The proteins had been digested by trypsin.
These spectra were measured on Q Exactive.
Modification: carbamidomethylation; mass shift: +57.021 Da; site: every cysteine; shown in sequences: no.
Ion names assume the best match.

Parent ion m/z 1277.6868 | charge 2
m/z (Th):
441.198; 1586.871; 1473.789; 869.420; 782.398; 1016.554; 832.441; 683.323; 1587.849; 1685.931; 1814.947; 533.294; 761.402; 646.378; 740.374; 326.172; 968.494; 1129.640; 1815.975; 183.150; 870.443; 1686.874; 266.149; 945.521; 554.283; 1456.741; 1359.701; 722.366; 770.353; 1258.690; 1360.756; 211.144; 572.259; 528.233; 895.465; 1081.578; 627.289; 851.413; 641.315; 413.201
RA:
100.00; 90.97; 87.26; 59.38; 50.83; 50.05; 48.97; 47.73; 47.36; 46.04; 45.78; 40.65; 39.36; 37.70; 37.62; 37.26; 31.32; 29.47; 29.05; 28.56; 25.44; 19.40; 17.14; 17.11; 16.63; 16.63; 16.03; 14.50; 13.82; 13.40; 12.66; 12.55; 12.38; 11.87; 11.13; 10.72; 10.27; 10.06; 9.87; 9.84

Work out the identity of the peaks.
{"int. PI-CO": 183.150, "int. PI": 211.144, "b3-H2O": 266.149, "int. PID": 326.172, "int. SPID": 413.201, "int. PIDD": 441.198, "y5": 533.294, "int. PIDDI": 554.283, "b6": 627.289, "y6": 646.378, "int. PIDDIE": 683.323, "b7-H2O": 722.366, "b7": 740.374, "y7": 761.402, "y8": 832.441, "b8-H2O": 851.413, "b8": 869.420, "y9": 945.521, "b9": 968.494, "y10": 1016.554, "b10": 1081.578, "y11": 1129.640, "y12": 1258.690, "y14-NH3": 1456.741, "y14": 1473.789, "y15": 1586.871, "y16": 1685.931, "y17": 1814.947}

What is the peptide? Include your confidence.
1. VSPIDDIEVINTELALADLGTVEK (prob. 0.99)